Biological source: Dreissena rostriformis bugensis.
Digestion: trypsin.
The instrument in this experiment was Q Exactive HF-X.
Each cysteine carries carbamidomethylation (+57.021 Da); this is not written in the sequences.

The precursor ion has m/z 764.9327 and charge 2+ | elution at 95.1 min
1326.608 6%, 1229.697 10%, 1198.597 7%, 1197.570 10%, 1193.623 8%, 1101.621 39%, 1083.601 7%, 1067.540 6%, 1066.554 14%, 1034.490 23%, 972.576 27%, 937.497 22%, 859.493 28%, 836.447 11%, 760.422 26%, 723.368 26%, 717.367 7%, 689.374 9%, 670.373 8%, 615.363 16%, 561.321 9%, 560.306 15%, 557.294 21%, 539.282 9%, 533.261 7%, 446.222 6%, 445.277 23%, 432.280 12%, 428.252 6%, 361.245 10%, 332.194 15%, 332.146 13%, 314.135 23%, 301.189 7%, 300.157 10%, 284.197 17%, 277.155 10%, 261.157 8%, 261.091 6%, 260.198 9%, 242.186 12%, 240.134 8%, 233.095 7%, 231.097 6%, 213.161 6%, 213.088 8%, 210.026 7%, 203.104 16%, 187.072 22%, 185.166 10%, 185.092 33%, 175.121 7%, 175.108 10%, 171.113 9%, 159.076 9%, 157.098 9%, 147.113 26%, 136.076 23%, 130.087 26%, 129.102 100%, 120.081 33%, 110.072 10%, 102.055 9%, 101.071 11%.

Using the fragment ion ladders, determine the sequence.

The precursor, m/z 764.9327 with charge state 2+, has neutral mass 1527.851 Da.

The y series goes from the C-terminus, and its starting value is water plus a proton (19.018):
y1 147.113: +128.095 = K
y2 260.198: +113.085 = L/I
y3 361.245: +101.047 = T
y4 432.280: +71.035 = A
y5 561.321: +129.041 = E
y6 689.374: +128.053 = Q
y7 760.422: +71.048 = A
y8 859.493: +99.071 = V
y9 972.576: +113.083 = L/I
y10 1101.621: +129.045 = E
y11 1229.697: +128.076 = K
Intact peptide (MH+) less the final y ion: 299.16 = tentatively L/I + W, order unknown

b ions, from the N-terminus, starting at a proton (1.007):
b ion 187.072: +186.065 = tentatively W, or A + D, or E + G, order unknown
b ion 300.157: +113.085 = L/I
b ion 428.252: +128.095 = K
b ion 557.294: +129.042 = E
b ion 670.373: +113.079 = L/I

That gives <186.065>LKELVAQEATLK; these steps do not settle the rest. Each L may be isoleucine.

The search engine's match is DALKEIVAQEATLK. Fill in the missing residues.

DA accounts for the 186.065 gap (calc. 186.064).
Calculated mass 1527.851 Da; observed 1527.851 Da.

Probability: 99%
Identified fragments:
| m/z | ion |
|---|---|
| 147.113 | y1 |
| 260.198 | y2 |
| 361.245 | y3 |
| 432.280 | y4 |
| 561.321 | y5 |
| 689.374 | y6 |
| 760.422 | y7 |
| 859.493 | y8 |
| 972.576 | y9 |
| 1101.621 | y10 |
| 1229.697 | y11 |
| 615.363 | y11^2 |
| 187.072 | b2 |
| 300.157 | b3 |
| 428.252 | b4 |
| 557.294 | b5 |
| 670.373 | b6 |
| 129.102 | y1-H2O |
| 130.087 | y1-NH3 |
| 242.186 | y2-H2O |
| 1083.601 | y10-H2O |
| 539.282 | b5-H2O |
| 159.076 | a2 |
| 284.197 | int. IVA |
| 101.071 | Q immonium |
| 102.055 | E immonium |
Likely co-fragmented peptide: TTEMETIYDLGQK, charge 2, m/z 764.87; its peaks: b2 203.104, b3 332.146, y3 332.194, y4 445.277, y5 560.306, y6 723.368, y7 836.447, y8 937.497